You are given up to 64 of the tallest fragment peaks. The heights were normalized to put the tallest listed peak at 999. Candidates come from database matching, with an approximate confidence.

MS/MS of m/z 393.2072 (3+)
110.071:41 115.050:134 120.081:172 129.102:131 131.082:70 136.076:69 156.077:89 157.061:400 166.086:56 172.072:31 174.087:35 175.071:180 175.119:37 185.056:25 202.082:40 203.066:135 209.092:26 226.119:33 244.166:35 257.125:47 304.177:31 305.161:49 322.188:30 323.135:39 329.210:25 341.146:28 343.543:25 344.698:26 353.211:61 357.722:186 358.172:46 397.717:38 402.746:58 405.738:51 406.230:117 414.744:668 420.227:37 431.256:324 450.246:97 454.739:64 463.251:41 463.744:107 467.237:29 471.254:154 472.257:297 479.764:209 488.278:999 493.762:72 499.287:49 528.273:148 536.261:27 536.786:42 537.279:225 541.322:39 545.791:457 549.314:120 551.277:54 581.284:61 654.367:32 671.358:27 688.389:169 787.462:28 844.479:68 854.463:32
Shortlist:
1. SDNGVRVQRF 99%
Formula: C49H80N18O16
Calculated mass: 1176.6000 Da
Share of listed intensity explained: 49%
Bond coverage: 9 of 9
Protein: Succinate--CoA ligase [GDP-forming] subunit beta, mitochondrial (SUCLG2, Q96I99)
Residues: 50-59
Taxon: Homo sapiens
Residues whose order the peaks leave open: none
Ion assignments:
166.086	y_1
322.188	y_2
450.246	y_3
549.314	y_4
353.211	y_5^2+
402.746	y_6^2+
431.256	y_7^2+
488.278	y_8^2+
545.791	y_9^2+
203.066	b_2
304.177	y_2-18
305.161	y_2-17
688.389	y_5-17
344.698	y_5-17^2+
787.462	y_6-17
844.479	y_7-17
479.764	y_8-17^2+
536.786	y_9-18^2+
537.279	y_9-17^2+
185.056	b_2-18
175.071	a_2
172.072	int. NG
120.081	immonium F

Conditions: Sample source (organism): Homo sapiens. Recorded for this sample: extract: HLA-I bound peptides (immunoprecipitation). Undigested sample; no protease applied. The measurements used Orbitrap Fusion Lumos as the mass spectrometer and HCD for fragmentation.